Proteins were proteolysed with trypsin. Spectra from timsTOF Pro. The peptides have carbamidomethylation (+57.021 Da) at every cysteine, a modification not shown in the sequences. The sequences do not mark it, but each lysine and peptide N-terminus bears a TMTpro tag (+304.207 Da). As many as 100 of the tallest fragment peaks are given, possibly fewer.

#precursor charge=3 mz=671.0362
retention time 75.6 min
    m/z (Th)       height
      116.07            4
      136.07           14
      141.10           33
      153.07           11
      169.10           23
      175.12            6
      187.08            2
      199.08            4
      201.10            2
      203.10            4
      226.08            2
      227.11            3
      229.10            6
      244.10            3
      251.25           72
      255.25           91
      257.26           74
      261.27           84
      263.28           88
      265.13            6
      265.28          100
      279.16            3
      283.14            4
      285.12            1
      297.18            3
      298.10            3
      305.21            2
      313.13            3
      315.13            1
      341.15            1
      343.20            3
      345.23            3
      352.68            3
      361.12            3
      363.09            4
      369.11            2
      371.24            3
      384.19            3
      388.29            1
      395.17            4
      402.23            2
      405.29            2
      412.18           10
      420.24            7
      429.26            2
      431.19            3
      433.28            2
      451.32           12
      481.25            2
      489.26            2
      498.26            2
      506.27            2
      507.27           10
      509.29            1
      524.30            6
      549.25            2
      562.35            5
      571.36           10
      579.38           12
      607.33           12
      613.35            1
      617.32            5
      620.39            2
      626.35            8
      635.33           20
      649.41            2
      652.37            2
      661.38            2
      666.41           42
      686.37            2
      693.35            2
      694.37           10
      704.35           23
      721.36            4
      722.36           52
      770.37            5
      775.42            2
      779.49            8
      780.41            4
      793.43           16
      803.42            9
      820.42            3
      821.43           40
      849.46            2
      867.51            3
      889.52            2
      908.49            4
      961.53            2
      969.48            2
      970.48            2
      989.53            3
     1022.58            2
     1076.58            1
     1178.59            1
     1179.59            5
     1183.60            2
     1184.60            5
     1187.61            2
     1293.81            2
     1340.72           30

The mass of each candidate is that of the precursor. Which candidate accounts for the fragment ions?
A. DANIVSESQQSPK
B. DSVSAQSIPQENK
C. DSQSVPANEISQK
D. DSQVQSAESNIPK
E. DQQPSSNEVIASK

(C)

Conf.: 0.99
Fragment assignments:
- b4, 722.36
- y3, 666.41
- b5, 821.43
- b4-H2O, 704.35
- b3, 635.33
- a5, 793.43
- y1, 451.32
- y2, 579.38
- a3, 607.33
- a4, 694.37
- b2, 507.27
- b5-H2O, 803.42
- y4, 779.49
- b1, 420.24
- y2-NH3, 562.35
- b3-H2O, 617.32
- b7, 989.53
- y6, 1022.58
- b2-H2O, 489.26
- cleaved tag, 305.21
- y7-NH3, 1076.58